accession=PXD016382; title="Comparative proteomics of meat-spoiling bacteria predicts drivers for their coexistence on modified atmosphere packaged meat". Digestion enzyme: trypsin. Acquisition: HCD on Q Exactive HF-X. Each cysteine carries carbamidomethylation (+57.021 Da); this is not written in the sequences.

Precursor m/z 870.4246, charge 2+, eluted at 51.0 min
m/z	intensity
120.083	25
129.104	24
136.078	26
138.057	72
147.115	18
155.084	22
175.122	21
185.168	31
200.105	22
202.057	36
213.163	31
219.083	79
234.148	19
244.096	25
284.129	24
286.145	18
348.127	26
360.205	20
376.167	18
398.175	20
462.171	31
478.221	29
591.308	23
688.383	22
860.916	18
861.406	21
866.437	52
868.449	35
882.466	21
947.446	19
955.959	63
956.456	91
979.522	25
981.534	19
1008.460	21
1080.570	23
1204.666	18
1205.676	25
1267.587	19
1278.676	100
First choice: AM[Oxidation]ENPTTIFQIEDSK (0.99)
Cleavages seen: 10 of 14; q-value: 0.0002; Protein: DNA topoisomerase 3 (topB, A0A2X0QJF9); Residues: 477-491; Species: Brochothrix thermosphacta; Measured neutral mass: 1738.835 Da
Annotated peaks: 147.115 [y1] | 234.148 [y2] | 478.221 [y4] | 591.308 [y5] | 866.437 [y7] | 979.522 [y8] | 1080.570 [y9] | 1278.676 [y11] | 219.083 [b2] | 348.127 [b3] | 462.171 [b4] | 129.104 [y1-H2O] | 155.084 [b2-CH4SO] | 284.129 [b3-CH4SO] | 398.175 [b4-CH4SO] | 120.083 [imm F]